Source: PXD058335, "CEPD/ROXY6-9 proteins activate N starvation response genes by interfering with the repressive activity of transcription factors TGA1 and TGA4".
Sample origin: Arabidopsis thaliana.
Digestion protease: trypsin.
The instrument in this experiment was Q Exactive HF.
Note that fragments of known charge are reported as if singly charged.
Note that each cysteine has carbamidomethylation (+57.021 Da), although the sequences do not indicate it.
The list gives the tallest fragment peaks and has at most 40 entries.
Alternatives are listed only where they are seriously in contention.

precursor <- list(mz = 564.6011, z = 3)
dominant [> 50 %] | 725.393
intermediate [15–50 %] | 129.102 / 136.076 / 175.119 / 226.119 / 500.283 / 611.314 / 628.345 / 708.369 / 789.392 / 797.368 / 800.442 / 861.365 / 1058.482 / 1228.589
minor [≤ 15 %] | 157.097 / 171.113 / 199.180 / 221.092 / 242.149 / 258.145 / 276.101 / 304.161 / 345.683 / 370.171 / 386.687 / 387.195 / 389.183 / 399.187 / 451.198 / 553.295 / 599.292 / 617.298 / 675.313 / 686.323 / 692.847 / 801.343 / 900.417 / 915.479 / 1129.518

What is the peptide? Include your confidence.
GSYGVVASAVDSHTGER (prob. 0.90)

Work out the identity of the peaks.
y1 +R 175.119
y2 +E 304.161
y5 +HTG 599.292
y6 +S 686.323
y7 +D 801.343
y8 +V 900.417
y10 +SA 1058.482
y11 +A 1129.518
y12 +V 1228.589
y14²⁺ +GV 692.847
int(VAS) 258.145
imm. Y 136.076

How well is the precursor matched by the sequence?
Theoretical m/z 564.6043; mass error -5.7 ppm.

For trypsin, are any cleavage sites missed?
No missed cleavages.